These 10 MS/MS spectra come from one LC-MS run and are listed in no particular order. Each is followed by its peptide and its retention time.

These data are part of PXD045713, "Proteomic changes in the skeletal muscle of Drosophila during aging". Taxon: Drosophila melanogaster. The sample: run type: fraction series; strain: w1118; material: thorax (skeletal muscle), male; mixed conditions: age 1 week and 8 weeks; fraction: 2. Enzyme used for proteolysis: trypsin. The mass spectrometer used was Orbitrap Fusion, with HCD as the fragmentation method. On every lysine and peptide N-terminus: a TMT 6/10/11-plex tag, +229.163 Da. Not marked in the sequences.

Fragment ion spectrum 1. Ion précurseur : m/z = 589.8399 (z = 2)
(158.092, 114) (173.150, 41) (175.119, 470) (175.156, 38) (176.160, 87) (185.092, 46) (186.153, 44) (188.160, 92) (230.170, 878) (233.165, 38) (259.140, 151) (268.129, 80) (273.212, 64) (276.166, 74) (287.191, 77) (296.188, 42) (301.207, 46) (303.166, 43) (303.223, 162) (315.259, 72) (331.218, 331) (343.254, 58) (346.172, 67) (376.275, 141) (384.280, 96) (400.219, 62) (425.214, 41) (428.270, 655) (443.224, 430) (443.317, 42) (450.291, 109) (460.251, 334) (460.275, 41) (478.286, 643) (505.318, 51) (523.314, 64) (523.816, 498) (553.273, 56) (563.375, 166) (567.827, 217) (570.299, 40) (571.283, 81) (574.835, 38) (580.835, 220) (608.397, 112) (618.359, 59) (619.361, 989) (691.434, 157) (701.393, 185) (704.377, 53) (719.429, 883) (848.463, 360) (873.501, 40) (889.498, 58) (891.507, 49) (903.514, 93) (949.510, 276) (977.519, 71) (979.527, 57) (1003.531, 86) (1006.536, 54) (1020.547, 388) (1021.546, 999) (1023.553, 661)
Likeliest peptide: TFIQPSTR
Reliability: 95%
Fragment ions: 719.429 -> b4, 230.170 -> cleaved tag, 478.286 -> b2, 175.119 -> y1, 443.224 -> y4-NH3, 848.463 -> y7, 460.251 -> y4, 331.218 -> b1, 580.835 -> prec-H2O(2+), 701.393 -> y6, 563.375 -> a3, 303.223 -> a1, 691.434 -> a4, 259.140 -> y2-NH3, 158.092 -> y1-NH3, 450.291 -> a2, 903.514 -> b6, 571.283 -> y5-NH3, 276.166 -> y2, 346.172 -> y3-NH3, 460.275 -> b2-H2O, 570.299 -> y5-H2O
RT: 41.4 min

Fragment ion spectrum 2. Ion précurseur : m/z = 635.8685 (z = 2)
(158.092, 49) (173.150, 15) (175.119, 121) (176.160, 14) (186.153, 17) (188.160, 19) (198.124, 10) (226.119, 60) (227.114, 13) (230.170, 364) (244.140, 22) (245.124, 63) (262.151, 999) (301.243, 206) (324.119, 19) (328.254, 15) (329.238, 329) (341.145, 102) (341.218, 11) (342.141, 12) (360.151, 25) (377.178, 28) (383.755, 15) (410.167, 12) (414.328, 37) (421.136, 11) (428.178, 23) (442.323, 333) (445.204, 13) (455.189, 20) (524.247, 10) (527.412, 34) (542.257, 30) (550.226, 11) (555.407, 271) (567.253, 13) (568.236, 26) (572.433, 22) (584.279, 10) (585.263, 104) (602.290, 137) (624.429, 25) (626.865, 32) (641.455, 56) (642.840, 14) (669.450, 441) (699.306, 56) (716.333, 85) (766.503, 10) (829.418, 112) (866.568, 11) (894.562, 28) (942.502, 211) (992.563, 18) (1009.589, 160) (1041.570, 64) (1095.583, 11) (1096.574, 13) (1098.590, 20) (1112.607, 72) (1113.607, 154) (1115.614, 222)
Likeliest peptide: VLLNPQDSR
Reliability: 99%
Fragment ions: 262.151 -> y2, 669.450 -> b4, 230.170 -> cleaved tag, 442.323 -> b2, 329.238 -> b1, 555.407 -> b3, 942.502 -> y8, 301.243 -> a1, 1009.589 -> b7, 602.290 -> y5, 175.119 -> y1, 829.418 -> y7, 585.263 -> y5-NH3, 341.145 -> int PQD, 716.333 -> y6, 245.124 -> y2-NH3, 226.119 -> int PQ, 699.306 -> y6-NH3, 641.455 -> a4, 158.092 -> y1-NH3, 414.328 -> a2, 527.412 -> a3, 626.865 -> prec-H2O(2+), 894.562 -> b6, 377.178 -> y3, 360.151 -> y3-NH3, 428.178 -> int PQDS, 244.140 -> y2-H2O, 455.189 -> int NPQD, 992.563 -> b7-NH3, 341.218 -> int LLN, 866.568 -> a6, 766.503 -> b5, 584.279 -> y5-H2O, 198.124 -> int PQ-CO
RT: 48.3 min

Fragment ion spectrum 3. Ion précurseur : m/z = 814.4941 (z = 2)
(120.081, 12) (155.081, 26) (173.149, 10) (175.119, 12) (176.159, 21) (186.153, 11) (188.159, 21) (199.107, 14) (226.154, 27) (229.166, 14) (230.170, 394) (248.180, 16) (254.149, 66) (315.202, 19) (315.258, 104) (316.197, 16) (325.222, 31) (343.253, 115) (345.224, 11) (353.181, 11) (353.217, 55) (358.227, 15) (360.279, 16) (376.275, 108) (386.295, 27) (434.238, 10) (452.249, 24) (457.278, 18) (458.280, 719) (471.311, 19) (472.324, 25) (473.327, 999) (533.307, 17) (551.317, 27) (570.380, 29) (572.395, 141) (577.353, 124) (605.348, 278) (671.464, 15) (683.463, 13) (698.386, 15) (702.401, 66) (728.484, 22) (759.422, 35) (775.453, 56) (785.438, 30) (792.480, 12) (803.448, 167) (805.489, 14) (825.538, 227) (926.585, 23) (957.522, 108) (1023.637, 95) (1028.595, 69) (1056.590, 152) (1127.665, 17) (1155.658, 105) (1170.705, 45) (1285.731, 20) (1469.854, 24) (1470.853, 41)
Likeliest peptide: IDFPTPGVVPK
Reliability: 99%
Fragment ions: 473.327 -> y2, 458.280 -> b2, 230.170 -> cleaved tag, 605.348 -> b3, 825.538 -> y6, 803.448 -> b5, 1056.590 -> b8, 572.395 -> y3, 577.353 -> a3, 343.253 -> b1, 376.275 -> y1, 957.522 -> b7, 1155.658 -> b9, 315.258 -> a1, 1023.637 -> y8, 1028.595 -> a8, 702.401 -> b4, 254.149 -> int PGV, 775.453 -> a5, 353.217 -> int PGVV, 1170.705 -> y9, 785.438 -> b5-H2O, 551.317 -> int PTPGVV, 155.081 -> int PG, 452.249 -> int PTPGV, 926.585 -> y7, 728.484 -> y5, 1285.731 -> y10, 1127.665 -> a9, 671.464 -> y4, 805.489 -> prec-H2O(2+), 199.107 -> int PT, 120.081 -> imm F, 353.181 -> int PTPG
RT: 102.2 min

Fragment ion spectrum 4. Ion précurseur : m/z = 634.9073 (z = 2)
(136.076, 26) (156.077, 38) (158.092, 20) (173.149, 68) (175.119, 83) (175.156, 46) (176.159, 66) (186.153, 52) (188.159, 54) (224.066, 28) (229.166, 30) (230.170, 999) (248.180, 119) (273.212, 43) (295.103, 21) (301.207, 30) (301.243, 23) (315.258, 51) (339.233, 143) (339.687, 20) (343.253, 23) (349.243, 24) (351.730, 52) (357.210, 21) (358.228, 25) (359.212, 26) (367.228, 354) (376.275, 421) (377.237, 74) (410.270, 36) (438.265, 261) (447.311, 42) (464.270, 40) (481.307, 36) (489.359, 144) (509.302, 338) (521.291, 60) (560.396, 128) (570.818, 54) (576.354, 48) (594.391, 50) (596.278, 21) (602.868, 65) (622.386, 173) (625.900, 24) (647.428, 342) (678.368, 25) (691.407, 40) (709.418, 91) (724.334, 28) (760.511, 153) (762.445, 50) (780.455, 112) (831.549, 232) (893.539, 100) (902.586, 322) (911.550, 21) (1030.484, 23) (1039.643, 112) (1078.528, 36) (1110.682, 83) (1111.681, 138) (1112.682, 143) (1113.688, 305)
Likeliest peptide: HAAISAIK
Reliability: 99%
Fragment ions: 230.170 -> cleaved tag, 376.275 -> y1, 367.228 -> b1, 647.428 -> y4, 509.302 -> b3, 902.586 -> y7, 438.265 -> b2, 831.549 -> y6, 622.386 -> b4, 760.511 -> y5, 489.359 -> y2, 339.233 -> a1, 560.396 -> y3, 780.455 -> b6, 893.539 -> b7, 709.418 -> b5, 762.445 -> b6-H2O, 594.391 -> a4, 691.407 -> b5-H2O, 410.270 -> a2, 481.307 -> a3, 625.900 -> prec-H2O(2+)
RT: 36.6 min

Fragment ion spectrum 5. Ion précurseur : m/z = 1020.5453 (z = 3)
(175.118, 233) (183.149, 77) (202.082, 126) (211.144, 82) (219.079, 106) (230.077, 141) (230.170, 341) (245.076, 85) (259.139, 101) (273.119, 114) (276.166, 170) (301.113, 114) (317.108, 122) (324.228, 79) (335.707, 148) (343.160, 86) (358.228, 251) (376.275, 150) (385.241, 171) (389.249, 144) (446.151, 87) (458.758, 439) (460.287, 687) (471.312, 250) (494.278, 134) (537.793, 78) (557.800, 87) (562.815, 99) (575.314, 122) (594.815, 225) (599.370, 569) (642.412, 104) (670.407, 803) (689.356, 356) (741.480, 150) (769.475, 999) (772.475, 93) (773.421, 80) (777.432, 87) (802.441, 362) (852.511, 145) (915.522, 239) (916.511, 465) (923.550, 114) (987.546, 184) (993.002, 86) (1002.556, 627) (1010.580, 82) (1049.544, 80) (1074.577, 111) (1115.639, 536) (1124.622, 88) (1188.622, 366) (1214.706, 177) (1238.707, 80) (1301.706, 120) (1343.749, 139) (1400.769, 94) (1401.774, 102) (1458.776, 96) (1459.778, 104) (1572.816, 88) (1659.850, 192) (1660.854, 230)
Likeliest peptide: QLQAVM[Oxidation]ASGGLVSNDEVLSLLNDAITR
Reliability: 99%
Fragment ions: 769.475 -> b5, 670.407 -> b4, 460.287 -> y4, 1002.556 -> y9, 599.370 -> b3, 1115.639 -> y10, 916.511 -> b6, 1188.622 -> b10, 802.441 -> y7, 689.356 -> y6, 230.170 -> cleaved tag, 358.228 -> b1, 471.312 -> b2, 915.522 -> y8, 175.118 -> y1, 1660.854 -> y15 isotope, 1659.850 -> y15, 987.546 -> b7, 1214.706 -> y11, 276.166 -> y2, 741.480 -> a5, 852.511 -> b6-CH4SO, 389.249 -> y3, 230.077 -> int ND, 1343.749 -> y12, 202.082 -> int SN, 317.108 -> int SND, 575.314 -> y5, 1301.706 -> b11, 301.113 -> int NDA, 923.550 -> b7-CH4SO, 273.119 -> int ASGG, 1074.577 -> b8, 219.079 -> int M[Oxidation]A, 1459.778 -> y13 isotope, 642.412 -> a4, 1401.774 -> b12 isotope, 259.139 -> y2-NH3, 1458.776 -> y13, 1400.769 -> b12, 1124.622 -> b10-CH4SO, 1572.816 -> y14, 446.151 -> int SNDE, 343.160 -> int LND, 245.076 -> int DE, 1010.580 -> b8-CH4SO
RT: 141.9 min

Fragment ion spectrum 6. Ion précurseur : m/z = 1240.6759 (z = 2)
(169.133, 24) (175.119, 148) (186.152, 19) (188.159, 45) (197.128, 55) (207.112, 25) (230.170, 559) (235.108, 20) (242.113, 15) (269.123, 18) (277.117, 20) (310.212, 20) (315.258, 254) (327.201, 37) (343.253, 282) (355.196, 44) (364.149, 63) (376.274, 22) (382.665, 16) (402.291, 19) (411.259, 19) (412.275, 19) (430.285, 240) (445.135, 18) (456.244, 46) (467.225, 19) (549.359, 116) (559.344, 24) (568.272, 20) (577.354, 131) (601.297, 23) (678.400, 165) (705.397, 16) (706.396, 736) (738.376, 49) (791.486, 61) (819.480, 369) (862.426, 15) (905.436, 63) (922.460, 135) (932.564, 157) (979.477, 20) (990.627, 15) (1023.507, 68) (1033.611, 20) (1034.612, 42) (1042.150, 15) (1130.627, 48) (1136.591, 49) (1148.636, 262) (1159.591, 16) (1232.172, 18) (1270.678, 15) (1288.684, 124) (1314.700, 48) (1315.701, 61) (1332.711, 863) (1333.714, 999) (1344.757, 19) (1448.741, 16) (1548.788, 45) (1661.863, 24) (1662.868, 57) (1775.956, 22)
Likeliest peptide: ISFEILTDPVITPSGITYER
Reliability: 99%
Fragment ions: 1333.714 -> y12 isotope, 1332.711 -> y12, 706.396 -> b4, 230.170 -> cleaved tag, 819.480 -> b5, 343.253 -> b1, 1148.636 -> b8, 315.258 -> a1, 430.285 -> b2, 678.400 -> a4, 932.564 -> b6, 175.119 -> y1, 922.460 -> y8, 577.354 -> b3, 549.359 -> a3, 1023.507 -> y9, 905.436 -> y8-NH3, 364.149 -> int SFE, 1315.701 -> y12-H2O isotope, 791.486 -> a5, 197.128 -> int PV, 1136.591 -> y10, 738.376 -> y6, 1314.700 -> y12-H2O, 1130.627 -> b8-H2O, 456.244 -> int PSGIT, 1548.788 -> y14, 355.196 -> int PSGI, 207.112 -> int SF-CO, 559.344 -> b3-H2O, 1661.863 -> y15, 169.133 -> int PV-CO, 235.108 -> int SF, 310.212 -> int PVI, 568.272 -> y4, 1033.611 -> b7, 277.117 -> int FE, 402.291 -> a2, 412.275 -> b2-H2O, 467.225 -> y3, 1344.757 -> b10, 411.259 -> int PVIT, 1232.172 -> prec-NH3(2+), 242.113 -> int PSG
RT: 139.0 min

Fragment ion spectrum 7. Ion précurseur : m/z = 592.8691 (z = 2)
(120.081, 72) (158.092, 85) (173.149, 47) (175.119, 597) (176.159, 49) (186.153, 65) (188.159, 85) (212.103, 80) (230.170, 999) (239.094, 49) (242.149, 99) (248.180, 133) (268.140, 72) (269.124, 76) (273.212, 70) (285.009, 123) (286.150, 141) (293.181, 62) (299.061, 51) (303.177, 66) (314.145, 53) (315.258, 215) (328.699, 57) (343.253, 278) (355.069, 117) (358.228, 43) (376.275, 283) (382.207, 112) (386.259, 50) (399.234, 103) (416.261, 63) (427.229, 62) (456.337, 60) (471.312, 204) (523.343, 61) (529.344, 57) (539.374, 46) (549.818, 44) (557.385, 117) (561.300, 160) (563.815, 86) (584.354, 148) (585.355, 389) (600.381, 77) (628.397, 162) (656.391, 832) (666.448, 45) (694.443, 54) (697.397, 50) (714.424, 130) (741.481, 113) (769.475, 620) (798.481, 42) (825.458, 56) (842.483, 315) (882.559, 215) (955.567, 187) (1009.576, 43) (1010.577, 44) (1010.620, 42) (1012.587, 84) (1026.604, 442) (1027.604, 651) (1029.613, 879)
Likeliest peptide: LQNAILQR
Reliability: 99%
Fragment ions: 230.170 -> cleaved tag, 656.391 -> b4, 769.475 -> b5, 175.119 -> y1, 585.355 -> b3, 842.483 -> y7, 343.253 -> b1, 315.258 -> a1, 882.559 -> b6, 471.312 -> b2, 628.397 -> a4, 584.354 -> prec-NH3(2+), 286.150 -> y2-NH3, 714.424 -> y6, 741.481 -> a5, 399.234 -> y3-NH3, 242.149 -> int LQ, 158.092 -> y1-NH3, 600.381 -> y5, 303.177 -> y2, 416.261 -> y3, 427.229 -> int QNAI, 529.344 -> y4, 825.458 -> y7-NH3, 314.145 -> int QNA, 697.397 -> y6-NH3, 1010.620 -> b7
RT: 52.9 min

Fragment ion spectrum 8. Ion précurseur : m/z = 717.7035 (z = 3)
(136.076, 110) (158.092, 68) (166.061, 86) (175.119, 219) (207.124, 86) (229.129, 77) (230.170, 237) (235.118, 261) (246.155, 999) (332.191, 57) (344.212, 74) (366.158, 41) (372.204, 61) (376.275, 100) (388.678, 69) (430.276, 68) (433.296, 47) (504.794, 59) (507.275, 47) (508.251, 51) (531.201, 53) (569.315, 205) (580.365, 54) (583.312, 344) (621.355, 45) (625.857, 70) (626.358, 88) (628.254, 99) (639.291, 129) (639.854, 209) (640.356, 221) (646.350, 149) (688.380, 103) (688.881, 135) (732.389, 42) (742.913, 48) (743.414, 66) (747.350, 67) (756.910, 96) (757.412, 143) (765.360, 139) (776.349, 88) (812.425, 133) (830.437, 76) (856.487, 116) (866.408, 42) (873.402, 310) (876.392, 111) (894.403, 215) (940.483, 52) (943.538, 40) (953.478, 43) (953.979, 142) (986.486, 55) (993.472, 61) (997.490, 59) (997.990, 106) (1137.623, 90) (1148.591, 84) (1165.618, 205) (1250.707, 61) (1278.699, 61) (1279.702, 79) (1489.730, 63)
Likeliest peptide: NYRPLYEIPHMFDAR
Reliability: 99%
Fragment ions: 246.155 -> y2, 583.312 -> b7(2+), 873.402 -> y7, 235.118 -> int PH, 230.170 -> cleaved tag, 640.356 -> b8(2+) isotope, 175.119 -> y1, 639.854 -> b8(2+), 1165.618 -> b7, 646.350 -> b3-NH3, 757.412 -> b10(2+) isotope, 688.881 -> b9(2+) isotope, 639.291 -> y5, 856.487 -> b5-NH3, 136.076 -> imm Y, 688.380 -> b9(2+), 628.254 -> int PHMFD, 756.910 -> b10(2+), 1137.623 -> a7, 776.349 -> y6, 207.124 -> int PH-CO, 1148.591 -> b7-NH3, 1279.702 -> b8 isotope, 229.129 -> y2-NH3, 344.212 -> b1, 388.678 -> y6(2+), 158.092 -> y1-NH3, 1278.699 -> b8, 1250.707 -> a8, 372.204 -> b4-NH3(2+), 332.191 -> b3(2+), 986.486 -> y8, 531.201 -> int HMFD, 508.251 -> y4, 507.275 -> b2, 953.478 -> b13(2+), 366.158 -> int PHM
RT: 83.3 min

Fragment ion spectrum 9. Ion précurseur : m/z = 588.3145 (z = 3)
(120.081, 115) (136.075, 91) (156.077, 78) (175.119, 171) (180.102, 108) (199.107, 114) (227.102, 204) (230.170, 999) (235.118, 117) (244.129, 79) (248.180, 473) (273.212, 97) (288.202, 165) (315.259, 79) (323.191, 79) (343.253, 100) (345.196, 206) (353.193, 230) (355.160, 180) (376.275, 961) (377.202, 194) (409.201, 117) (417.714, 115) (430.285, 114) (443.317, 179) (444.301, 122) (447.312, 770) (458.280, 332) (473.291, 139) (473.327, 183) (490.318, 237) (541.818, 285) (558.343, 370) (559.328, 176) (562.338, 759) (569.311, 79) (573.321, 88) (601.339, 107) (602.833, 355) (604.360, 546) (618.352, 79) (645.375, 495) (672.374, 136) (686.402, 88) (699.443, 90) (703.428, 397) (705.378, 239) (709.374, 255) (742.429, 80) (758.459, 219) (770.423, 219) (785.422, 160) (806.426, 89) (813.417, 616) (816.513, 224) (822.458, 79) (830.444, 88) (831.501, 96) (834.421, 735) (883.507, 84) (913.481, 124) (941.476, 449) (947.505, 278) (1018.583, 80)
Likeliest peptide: DLEPEQLM[Oxidation]DAK
Reliability: 99%
Fragment ions: 230.170 -> cleaved tag, 376.275 -> y1, 447.312 -> y2, 562.338 -> y3, 813.417 -> b5, 645.375 -> y4-CH4SO, 941.476 -> b6, 458.280 -> b2, 709.374 -> y4, 758.459 -> y5-CH4SO, 345.196 -> b1, 355.160 -> int PEQ, 559.328 -> a3, 785.422 -> a5, 913.481 -> a6, 430.285 -> a2, 569.311 -> b3-H2O, 822.458 -> y5
RT: 67.9 min

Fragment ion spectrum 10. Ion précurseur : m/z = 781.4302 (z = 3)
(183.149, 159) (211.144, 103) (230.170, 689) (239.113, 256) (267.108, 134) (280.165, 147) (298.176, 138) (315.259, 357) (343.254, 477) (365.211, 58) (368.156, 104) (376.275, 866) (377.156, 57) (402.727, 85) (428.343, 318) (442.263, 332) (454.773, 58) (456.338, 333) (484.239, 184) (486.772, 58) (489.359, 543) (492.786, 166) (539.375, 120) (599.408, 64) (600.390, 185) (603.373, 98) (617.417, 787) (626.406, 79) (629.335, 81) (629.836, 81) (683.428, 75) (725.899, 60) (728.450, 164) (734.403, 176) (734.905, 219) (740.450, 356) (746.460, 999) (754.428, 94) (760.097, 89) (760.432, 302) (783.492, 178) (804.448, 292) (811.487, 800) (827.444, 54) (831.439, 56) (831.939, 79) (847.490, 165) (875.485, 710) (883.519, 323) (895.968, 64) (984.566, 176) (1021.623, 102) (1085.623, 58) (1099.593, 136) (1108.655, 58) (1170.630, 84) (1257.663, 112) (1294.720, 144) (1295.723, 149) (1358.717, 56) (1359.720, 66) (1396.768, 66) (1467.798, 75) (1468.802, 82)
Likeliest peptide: IIM[Oxidation]SGGAPLSADTHEQIK
Reliability: 99%
Fragment ions: 746.460 -> y4, 376.275 -> y1, 811.487 -> b7-CH4SO, 617.417 -> y3, 875.485 -> b7, 230.170 -> cleaved tag, 489.359 -> y2, 343.254 -> b1, 315.259 -> a1, 740.450 -> b6-CH4SO, 456.338 -> b2, 442.263 -> y5(2+), 883.519 -> y5, 428.343 -> a2, 804.448 -> b6, 239.113 -> int TH, 734.905 -> y11(2+) isotope, 600.390 -> y3-NH3, 484.239 -> int PLSAD, 734.403 -> y11(2+), 984.566 -> y6, 492.786 -> y6(2+), 847.490 -> a7, 728.450 -> y4-H2O, 183.149 -> int PL-CO, 1295.723 -> b12-CH4SO isotope, 280.165 -> int PLS-H2O, 1294.720 -> b12-CH4SO, 298.176 -> int PLS, 1099.593 -> y7, 267.108 -> int HE, 539.375 -> b3-CH4SO, 1257.663 -> y9, 368.156 -> int THE, 211.144 -> int PL, 1021.623 -> b9-CH4SO, 603.373 -> b3, 760.097 -> prec-CH4SO(3+), 1170.630 -> y8, 1468.802 -> y11 isotope, 629.836 -> y9(2+) isotope, 629.335 -> y9(2+), 626.406 -> b4-CH4SO, 1467.798 -> y11, 683.428 -> b5-CH4SO, 1359.720 -> b12 isotope, 599.408 -> y3-H2O, 1085.623 -> b9, 1108.655 -> b10-CH4SO, 1358.717 -> b12
RT: 62.8 min